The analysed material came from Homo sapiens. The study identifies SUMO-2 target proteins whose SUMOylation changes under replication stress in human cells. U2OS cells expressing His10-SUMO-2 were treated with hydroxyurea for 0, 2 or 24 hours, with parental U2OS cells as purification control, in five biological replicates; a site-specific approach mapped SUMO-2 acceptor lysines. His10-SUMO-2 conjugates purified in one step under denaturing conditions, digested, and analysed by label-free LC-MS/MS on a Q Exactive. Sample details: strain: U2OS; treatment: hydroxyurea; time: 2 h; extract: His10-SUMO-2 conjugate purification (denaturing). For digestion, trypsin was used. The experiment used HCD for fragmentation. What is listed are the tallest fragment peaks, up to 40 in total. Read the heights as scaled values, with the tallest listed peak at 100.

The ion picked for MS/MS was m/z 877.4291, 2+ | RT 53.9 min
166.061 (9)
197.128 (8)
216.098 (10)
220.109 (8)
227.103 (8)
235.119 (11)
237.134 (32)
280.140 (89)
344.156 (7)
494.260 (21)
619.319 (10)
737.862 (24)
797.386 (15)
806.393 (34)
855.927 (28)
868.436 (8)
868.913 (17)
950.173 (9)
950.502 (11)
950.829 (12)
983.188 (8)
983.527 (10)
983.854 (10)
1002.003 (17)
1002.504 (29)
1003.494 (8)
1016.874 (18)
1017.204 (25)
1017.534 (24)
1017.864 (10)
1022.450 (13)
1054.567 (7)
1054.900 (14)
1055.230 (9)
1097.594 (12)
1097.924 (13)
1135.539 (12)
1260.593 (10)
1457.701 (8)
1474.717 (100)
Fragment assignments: 227.103 = internal PE; 235.119 = internal HP; 280.140 = b2; 494.260 = y4; 619.319 = b5; 737.862 = y13++; 797.386 = y14-H2O++; 806.393 = y14++; 868.913 = parent-NH3++; 1022.450 = y9; 1135.539 = y10; 1260.593 = b11; 1457.701 = y13-NH3; 1474.717 = y13
Proposed sequence: [+43.0058]-VHPEIINENGNPSYK
Posterior probability: 90%
Competing matches: none in contention
Mods: carbamylation on the N-terminus | Share of listed intensity explained: 51% | Source protein: Thioredoxin domain-containing protein 12 (TXNDC12, O95881) | Organism: Homo sapiens | Measured neutral mass: 1752.844 Da